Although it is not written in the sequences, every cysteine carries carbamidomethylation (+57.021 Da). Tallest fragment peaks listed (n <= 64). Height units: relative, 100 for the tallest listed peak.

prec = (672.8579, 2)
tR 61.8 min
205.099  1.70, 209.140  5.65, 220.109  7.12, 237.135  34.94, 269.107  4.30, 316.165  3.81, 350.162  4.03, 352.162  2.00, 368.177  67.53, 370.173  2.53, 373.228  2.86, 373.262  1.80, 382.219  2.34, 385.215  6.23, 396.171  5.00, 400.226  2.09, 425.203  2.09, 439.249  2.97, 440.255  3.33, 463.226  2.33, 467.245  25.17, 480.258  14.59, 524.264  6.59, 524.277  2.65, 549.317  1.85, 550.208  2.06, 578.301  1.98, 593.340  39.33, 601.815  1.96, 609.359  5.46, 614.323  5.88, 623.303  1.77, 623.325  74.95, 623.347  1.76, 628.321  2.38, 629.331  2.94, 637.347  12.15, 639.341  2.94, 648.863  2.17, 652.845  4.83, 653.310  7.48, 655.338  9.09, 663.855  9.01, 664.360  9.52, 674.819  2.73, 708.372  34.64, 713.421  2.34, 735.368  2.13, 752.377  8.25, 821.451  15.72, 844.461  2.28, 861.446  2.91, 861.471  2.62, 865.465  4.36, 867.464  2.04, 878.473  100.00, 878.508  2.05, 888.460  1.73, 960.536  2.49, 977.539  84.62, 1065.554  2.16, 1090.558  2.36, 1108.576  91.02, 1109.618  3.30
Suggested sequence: VHMVGIDIFT(fo)GK
Posterior probability: 0.85
Modified residues: formylation on T10 | Molecular formula: C61H97N15O17S | Intensity explained: 85% | Bonds covered: 8 of 11 | Measured neutral mass: 1343.701 Da | Residues the ladder does not order: F9-K12
Matched peaks: 209.14 (a2), 237.14 (b2), 269.11 (internal-HM), 350.16 (b3-H2O), 368.18 (b3), 439.25 (a4), 463.23 (y4-NH3), 467.25 (b4), 480.26 (y9-H2O^2), 524.26 (b5), 593.34 (y5), 609.36 (a6), 614.32 (y11-H2O^2), 623.33 (y11^2), 637.35 (b6), 663.86 (precursor-H2O^2), 664.36 (precursor-H2O^2+i), 708.37 (y6), 752.38 (b7), 821.45 (y7), 861.45 (y8-NH3), 865.47 (b8), 878.47 (y8), 977.54 (y9), 1090.56 (y10-H2O), 1108.58 (y10)

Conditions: This sample is of Adineta vaga origin. Recorded for this sample: material: whole animal soluble protein extract. The protein sample was treated with trypsin for digestion. Measurements were performed with timsTOF Pro as the instrument.